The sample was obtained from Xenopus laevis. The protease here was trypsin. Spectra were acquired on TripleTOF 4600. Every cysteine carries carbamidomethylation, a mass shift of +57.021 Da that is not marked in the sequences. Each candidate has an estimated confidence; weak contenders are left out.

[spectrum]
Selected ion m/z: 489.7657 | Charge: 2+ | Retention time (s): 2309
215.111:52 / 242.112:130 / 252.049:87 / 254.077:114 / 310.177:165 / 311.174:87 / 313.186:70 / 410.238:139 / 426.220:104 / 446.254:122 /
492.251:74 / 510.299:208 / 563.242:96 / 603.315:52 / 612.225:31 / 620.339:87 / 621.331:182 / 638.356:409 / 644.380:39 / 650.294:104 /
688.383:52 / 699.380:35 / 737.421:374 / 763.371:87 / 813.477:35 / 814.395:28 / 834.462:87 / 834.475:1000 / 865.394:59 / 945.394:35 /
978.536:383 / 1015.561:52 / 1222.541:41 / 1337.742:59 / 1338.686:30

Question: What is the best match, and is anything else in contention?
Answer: SGPVQTVYK [99%]

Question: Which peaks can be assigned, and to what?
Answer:
ion	m/z
b3	242.11
y2	310.18
y8^2+	446.25
int(QTVY)	492.25
y4	510.30
y5-18	620.34
y5-17	621.33
y5	638.36
y6	737.42
b8-18	814.40
y7	834.48

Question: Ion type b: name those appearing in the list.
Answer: b3.

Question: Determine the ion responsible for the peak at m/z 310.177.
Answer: m/z 310.177 is identified as y2, representing the last 2 residues (YK), charge 1+.

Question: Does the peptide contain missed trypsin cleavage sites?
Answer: Count: 0.